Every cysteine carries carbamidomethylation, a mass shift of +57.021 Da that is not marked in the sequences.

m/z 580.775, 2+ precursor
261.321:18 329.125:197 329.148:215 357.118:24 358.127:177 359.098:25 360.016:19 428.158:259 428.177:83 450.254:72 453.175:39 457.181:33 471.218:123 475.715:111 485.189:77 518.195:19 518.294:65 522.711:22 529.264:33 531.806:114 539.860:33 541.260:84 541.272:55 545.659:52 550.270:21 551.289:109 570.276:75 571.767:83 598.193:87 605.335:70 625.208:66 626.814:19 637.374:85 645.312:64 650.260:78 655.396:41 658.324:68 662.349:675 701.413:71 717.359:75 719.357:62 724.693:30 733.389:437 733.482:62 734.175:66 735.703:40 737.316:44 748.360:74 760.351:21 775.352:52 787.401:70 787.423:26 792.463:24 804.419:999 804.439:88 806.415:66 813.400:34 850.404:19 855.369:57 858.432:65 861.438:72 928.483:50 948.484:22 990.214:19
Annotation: 518.294 is y5, 605.335 is y6, 662.349 is y7, 733.389 is y8, 804.419 is y9, 357.118 is b2, 428.158 is b3, 645.312 is y7-NH3, 787.401 is y9-NH3, 450.254 is y10-H2O++, 329.125 is a2, 571.767 is parent-H2O++
Candidates, best first:
- Y[Phospho]LAAGSSNAVK, probability 99%
PTMs: phosphorylation on Y1
Calculated monoisotopic mass: 1159.5275 Da
Bond coverage: 5 of 10
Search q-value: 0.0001
Protein: Rab-like protein 3 (RABL3, Q5HYI8)
Residues: 185-195
Protein's organism: Homo sapiens

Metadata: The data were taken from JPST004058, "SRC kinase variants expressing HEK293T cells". The biological source of the sample is Homo sapiens. Sample details: strain: HEK293T; material: cell lysate; extract: TiO2 phosphopeptide enrichment. The proteins had been digested by trypsin.